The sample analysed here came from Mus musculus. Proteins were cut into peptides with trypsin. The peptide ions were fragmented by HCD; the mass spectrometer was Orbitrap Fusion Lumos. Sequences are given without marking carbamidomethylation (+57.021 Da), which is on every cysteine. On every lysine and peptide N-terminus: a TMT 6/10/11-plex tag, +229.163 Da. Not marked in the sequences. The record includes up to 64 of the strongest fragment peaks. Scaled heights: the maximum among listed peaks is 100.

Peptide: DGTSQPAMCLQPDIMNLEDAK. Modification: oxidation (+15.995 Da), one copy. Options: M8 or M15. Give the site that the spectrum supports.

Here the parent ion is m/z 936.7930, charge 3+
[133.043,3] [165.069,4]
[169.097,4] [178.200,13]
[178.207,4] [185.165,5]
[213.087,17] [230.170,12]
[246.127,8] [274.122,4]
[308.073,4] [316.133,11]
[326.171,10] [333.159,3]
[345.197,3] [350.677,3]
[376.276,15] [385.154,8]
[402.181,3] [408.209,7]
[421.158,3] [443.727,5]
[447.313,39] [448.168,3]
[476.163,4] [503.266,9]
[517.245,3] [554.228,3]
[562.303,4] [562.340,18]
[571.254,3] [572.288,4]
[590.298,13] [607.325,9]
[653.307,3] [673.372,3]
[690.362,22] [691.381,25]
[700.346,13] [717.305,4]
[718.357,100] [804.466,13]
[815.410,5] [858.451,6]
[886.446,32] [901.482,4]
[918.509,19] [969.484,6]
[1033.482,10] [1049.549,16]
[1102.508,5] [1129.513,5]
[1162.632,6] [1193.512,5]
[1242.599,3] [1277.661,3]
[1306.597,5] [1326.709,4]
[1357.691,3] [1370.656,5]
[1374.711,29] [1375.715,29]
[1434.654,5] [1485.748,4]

Placement on M8 fits b(8) at 1033.482, y(7) at 1049.549 and y(10) at 1374.711; placement on M15 does not. The position is M8, as in DGTSQPAM(ox)CLQPDIMNLEDAK.

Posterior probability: 0.99
Peak labels: 133.043: imm C(cam); 169.097: internal PA; 213.087: internal PD; 230.170: whole tag; 246.127: internal CL-CO; 274.122: internal CL; 308.073: internal M(ox)C; 316.133: internal PAM(ox); 326.171: internal PDI; 345.197: b(1); 376.276: y(1); 402.181: internal CLQ; 421.158: internal M(ox)CL; 447.313: y(2); 476.163: internal PAM(ox)C; 503.266: b(3); 562.303: a(4); 562.340: y(3); 571.254: internal PDIMN; 572.288: b(4)-H2O; 590.298: b(4); 673.372: y(4)-H2O; 690.362: a(5); 691.381: y(4); 700.346: b(5)-H2O; 717.305: internal PAM(ox)CLQ; 718.357: b(5); 804.466: y(5); 815.410: b(6); 858.451: a(7); 886.446: b(7); 901.482: y(6)-NH3; 918.509: y(6); 969.484: b(8)-CH4SO; 1033.482: b(8); 1049.549: y(7); 1129.513: b(9)-CH4SO; 1162.632: y(8); 1193.512: b(9); 1242.599: b(10)-CH4SO; 1277.661: y(9); 1306.597: b(10); 1357.691: y(10)-NH3; 1370.656: b(11)-CH4SO; 1374.711: y(10); 1375.715: y(10) isotope; 1434.654: b(11); 1485.748: y(11)-NH3